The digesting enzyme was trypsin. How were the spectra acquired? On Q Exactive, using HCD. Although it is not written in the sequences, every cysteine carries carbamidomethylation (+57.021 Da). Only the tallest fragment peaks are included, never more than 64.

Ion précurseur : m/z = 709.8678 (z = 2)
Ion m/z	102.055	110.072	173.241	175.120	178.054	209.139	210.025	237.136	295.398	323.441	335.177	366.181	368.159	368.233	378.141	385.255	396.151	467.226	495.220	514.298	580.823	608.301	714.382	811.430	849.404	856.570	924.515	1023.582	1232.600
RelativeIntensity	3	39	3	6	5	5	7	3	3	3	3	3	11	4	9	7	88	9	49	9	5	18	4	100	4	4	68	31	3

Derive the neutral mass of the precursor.
The neutral mass is 1417.721 Da, from (m/z − 1.00728) × 2.

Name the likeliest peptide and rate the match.
  [+42.0106]-SEHVLPAEEPIR | 99%

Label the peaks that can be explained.
y(7) = 811.430 | b(3) = 396.151 | y(8) = 924.515 | b(4) = 495.220 | imm(H) = 110.072 | y(9) = 1023.582 | b(5) = 608.301 | a(3) = 368.159 | y(4) = 514.298 | b(3)-H2O = 378.141 | a(4) = 467.226 | y(3) = 385.255 | y(1) = 175.120 | y(10)++ = 580.823 | int(HV-CO) = 209.139 | y(3)-NH3 = 368.233 | y(6) = 714.382 | int(HV) = 237.136 | a(1) = 102.055

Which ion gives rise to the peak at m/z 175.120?
Peak at m/z 175.120, assigned y(1): the last residue (R), charge 1+.

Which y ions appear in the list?
y1, y3, y4, y6, y7, y8, y9 and y10.

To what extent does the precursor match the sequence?
Calculated m/z: 709.8673; error: +0.6 ppm.

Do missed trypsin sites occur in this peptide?
No, none.